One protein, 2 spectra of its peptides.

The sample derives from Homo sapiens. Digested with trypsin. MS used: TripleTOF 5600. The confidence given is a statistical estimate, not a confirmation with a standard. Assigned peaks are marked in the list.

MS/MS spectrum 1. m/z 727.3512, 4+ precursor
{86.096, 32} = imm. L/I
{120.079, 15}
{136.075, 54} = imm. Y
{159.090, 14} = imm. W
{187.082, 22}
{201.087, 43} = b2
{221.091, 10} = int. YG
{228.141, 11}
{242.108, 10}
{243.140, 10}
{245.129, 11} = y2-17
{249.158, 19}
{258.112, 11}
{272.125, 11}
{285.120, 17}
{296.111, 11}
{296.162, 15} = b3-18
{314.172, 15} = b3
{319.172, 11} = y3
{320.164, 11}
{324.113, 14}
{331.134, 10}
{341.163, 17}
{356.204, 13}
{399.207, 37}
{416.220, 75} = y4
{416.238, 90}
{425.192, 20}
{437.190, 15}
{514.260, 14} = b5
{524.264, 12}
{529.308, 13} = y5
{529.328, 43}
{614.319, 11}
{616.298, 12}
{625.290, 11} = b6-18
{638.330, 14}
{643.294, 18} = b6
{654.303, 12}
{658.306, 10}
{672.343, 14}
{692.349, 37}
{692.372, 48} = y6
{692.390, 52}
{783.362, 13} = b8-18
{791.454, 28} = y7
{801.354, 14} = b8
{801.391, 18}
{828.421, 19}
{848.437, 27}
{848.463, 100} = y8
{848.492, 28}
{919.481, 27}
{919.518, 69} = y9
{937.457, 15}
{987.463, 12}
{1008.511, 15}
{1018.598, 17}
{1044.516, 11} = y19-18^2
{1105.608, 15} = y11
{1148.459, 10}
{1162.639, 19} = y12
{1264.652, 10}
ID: EALEAESAWC[+57.0215]YLYGTGSVAGVYLPGSR
Chance of being right: 99%

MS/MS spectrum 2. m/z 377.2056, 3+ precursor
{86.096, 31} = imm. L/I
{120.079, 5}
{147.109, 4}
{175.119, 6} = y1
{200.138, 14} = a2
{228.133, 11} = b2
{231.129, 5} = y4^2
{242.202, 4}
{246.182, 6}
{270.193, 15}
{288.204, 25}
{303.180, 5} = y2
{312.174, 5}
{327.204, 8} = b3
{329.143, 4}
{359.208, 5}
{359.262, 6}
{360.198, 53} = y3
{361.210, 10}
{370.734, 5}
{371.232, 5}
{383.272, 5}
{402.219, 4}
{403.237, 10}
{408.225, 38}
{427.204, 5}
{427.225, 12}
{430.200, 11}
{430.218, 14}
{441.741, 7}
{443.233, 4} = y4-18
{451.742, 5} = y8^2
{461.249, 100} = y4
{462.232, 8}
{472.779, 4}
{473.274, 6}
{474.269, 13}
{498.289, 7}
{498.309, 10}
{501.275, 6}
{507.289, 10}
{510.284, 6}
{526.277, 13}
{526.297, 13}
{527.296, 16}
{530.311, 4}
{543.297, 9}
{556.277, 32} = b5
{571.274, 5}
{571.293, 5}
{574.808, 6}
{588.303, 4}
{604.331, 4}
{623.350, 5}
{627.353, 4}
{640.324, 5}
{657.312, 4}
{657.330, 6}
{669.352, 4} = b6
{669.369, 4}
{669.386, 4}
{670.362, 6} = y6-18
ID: NLVDNITGQR
Chance of being right: 99%

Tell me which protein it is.
Plectin (PLEC, Q15149).